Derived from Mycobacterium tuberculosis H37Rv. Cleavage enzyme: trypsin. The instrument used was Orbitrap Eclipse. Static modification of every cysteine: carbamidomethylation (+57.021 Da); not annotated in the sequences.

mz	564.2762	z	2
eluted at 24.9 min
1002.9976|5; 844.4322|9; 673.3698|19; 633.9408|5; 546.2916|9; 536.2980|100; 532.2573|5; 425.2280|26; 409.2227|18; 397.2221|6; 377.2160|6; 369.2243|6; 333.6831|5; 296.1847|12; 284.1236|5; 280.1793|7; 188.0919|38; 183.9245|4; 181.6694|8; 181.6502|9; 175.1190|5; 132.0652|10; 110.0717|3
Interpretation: DPAGNPATGTAR
Chance of being right: 90%
Next best: none close
Mods: none
Precursor mass error: +1.0 ppm
Order not fixed by the main ion series: D1-A3, G4-N5, P6-A11
Fragment assignments:
673.37 y7
844.43 y9
175.12 y1
284.12 b3